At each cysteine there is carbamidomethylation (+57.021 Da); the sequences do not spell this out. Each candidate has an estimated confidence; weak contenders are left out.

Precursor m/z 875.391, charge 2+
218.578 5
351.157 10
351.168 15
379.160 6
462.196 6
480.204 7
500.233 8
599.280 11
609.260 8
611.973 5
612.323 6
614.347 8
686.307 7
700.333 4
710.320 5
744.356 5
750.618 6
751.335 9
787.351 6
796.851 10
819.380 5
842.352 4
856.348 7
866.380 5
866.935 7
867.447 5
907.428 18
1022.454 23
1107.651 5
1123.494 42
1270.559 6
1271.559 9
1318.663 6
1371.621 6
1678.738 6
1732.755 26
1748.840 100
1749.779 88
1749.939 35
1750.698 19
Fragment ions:
y7 1022.454
y8 1123.494
y9 1270.559
y10 1371.621
y10(2+) 686.307
y13 1678.738
b4 379.160
b5 480.204
y12-H2O(2+) 787.351
b5-H2O 462.196
b6-H2O 609.260
b7-H2O 710.320
p-H2O(2+) 866.380
y9+i 1271.559
Leading candidate: ASGYTFTTYWMHWV [good]
Molecular formula: C85H108N18O21S | Calculated mass: 1748.7657 Da | Bond coverage: 5 of 13 | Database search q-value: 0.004 | Specificity: one end was not made by the enzyme | Order not shown by the fragments: S2-Y4, T8-V14

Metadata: Sample: Mus musculus. Experimental condition: material: sperm; genotype: wild type; extract: urea lysate, trypsin digest. Digestion enzyme: trypsin. Acquisition was done on timsTOF Pro.